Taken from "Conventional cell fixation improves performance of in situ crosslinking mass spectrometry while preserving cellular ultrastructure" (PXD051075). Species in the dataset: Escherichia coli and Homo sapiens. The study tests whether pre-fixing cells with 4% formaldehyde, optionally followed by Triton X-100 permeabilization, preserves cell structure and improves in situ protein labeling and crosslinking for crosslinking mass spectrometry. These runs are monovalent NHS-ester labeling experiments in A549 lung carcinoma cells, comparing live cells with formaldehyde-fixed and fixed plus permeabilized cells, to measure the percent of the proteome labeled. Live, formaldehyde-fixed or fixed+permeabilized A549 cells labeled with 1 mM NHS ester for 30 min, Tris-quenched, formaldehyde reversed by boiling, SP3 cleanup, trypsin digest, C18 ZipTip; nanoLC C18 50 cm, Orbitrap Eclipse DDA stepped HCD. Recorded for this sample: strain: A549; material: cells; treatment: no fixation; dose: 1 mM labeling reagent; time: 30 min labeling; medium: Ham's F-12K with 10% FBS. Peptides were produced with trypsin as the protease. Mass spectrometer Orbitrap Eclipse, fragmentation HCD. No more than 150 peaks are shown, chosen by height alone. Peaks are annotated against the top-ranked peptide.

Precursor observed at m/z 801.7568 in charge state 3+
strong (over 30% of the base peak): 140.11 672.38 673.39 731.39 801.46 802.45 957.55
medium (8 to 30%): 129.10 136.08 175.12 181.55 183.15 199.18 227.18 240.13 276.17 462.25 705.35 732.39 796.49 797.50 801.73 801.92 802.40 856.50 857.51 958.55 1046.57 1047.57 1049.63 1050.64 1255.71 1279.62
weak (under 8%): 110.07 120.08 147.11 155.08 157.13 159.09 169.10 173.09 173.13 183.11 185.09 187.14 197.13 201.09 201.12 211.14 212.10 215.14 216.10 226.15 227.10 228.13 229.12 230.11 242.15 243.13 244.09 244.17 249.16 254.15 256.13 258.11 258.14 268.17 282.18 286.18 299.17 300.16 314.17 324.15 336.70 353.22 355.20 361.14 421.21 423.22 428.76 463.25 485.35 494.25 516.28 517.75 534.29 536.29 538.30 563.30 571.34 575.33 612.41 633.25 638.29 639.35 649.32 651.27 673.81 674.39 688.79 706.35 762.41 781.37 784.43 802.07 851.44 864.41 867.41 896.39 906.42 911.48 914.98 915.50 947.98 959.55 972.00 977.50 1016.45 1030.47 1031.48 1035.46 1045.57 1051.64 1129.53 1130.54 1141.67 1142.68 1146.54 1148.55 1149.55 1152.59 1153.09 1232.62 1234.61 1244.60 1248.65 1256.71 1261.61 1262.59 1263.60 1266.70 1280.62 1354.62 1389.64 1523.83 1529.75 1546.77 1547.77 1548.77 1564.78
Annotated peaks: 175.12 -> y1+ +R, 276.17 -> y2+ +T, 462.25 -> y3+ +W, 575.33 -> y4+ +I, 672.38 -> y5+ +P, 336.70 -> y5++, 856.50 -> y6+ +K[Propionyl], 428.76 -> y6++, 957.55 -> y7+ +T, 1141.67 -> y8+ +K[Propionyl], 571.34 -> y8++, 1255.71 -> y9+ +N, 258.14 -> b2+ +EK, 421.21 -> b3+ +Y, 534.29 -> b4+ +I, 649.32 -> b5+ +D, 906.42 -> b7+ +QE, 1035.46 -> b8+ +E, 1148.55 -> b9+ +L, 1262.59 -> b10+ +N, 1547.77 -> b12+ +K[Propionyl]T, 914.98 -> b14++ +K[Propionyl]P, 240.13 -> b2-H2O+, 516.28 -> b4-H2O+, 1130.54 -> b9-H2O+, 1529.75 -> b12-H2O+, 183.15 -> int(PI-CO), 201.12 -> int(ID-CO), 211.14 -> int(PI), 215.14 -> int(EL-CO), 216.10 -> int(DQ-CO), 228.13 -> int(LN), 229.12 -> int(ID), 230.11 -> int(QE-CO), 243.13 -> int(EL), 244.09 -> int(DQ), 258.11 -> int(QE), 268.17 -> int(K[Propionyl]T-H2O), 282.18 -> int(K[Propionyl]P), 286.18 -> int(K[Propionyl]T), 299.17 -> int(NK[Propionyl]), 136.08 -> imm. Y, 159.09 -> imm. W, 463.25 -> y3+ M+1, 673.39 -> y5+ M+1, 674.39 -> y5+ M+2, 857.51 -> y6+ M+1, 958.55 -> y7+ M+1, 1142.68 -> y8+ M+1, 1149.55 -> b9+ M+1, 1256.71 -> y9+ M+1, 1263.60 -> b10+ M+1, 1548.77 -> b12+ M+1
Call: EKYIDQEELNK[Propionyl]TK[Propionyl]PIWTR
Posterior probability: 0.90
Runners-up: nothing close
Formula: C109H171N27O34
Theoretical neutral mass: 2402.2482 Da
Bond coverage: 15 of 17
Order not shown by the fragments: E1-K2, Q6-E7